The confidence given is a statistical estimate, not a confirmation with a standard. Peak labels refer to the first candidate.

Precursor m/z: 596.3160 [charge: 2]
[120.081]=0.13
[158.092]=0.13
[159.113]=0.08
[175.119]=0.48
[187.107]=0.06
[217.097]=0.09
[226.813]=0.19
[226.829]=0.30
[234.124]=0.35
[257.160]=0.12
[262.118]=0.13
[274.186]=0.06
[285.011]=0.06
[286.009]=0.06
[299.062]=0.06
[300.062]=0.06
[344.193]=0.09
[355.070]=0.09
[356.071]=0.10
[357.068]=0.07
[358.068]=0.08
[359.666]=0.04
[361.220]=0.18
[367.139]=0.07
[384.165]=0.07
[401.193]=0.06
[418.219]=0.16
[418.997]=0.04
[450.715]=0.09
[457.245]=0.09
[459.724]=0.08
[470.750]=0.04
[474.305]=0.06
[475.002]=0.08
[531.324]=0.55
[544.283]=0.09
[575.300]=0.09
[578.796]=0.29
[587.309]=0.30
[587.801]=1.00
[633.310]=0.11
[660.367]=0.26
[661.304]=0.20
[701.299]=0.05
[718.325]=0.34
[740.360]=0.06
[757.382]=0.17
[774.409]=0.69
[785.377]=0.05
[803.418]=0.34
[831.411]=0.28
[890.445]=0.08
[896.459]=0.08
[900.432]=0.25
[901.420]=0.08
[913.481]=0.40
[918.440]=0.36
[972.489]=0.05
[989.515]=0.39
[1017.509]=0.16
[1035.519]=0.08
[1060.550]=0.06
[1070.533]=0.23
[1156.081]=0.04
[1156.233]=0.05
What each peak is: immonium F = 120.081 | y1-NH3 = 158.092 | int SV-CO = 159.113 | y1 = 175.119 | int SV = 187.107 | a2 = 234.124 | y2-NH3 = 257.160 | b2 = 262.118 | y2 = 274.186 | y3-NH3 = 344.193 | b6++ = 359.666 | y3 = 361.220 | b3-NH3 = 401.193 | b3 = 418.219 | b8-H2O++ = 450.715 | y8-NH3++ = 457.245 | b8++ = 459.724 | y4 = 474.305 | y5 = 531.324 | precursor-H2O++ = 587.309 | precursor-NH3++ = 587.801 | a5 = 633.310 | y6 = 660.367 | b5 = 661.304 | b6-NH3 = 701.299 | b6 = 718.325 | y7-NH3 = 757.382 | y7 = 774.409 | a7 = 803.418 | b7 = 831.411 | a8 = 890.445 | b8-H2O = 900.432 | b8-NH3 = 901.420 | y8-NH3 = 913.481 | b8 = 918.440 | a9 = 989.515 | b9 = 1017.509 | y9-NH3 = 1060.550
Assignment: NFRNEGISVR, probability 0.99
Monoisotopic mass: 1190.6156 Da
Matched intensity: 77%
Backbone bonds with an ion: 8 of 9
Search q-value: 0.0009
Precursor neutral mass: 1190.617 Da

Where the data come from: The protease here was trypsin. Acquired on Orbitrap Fusion Lumos.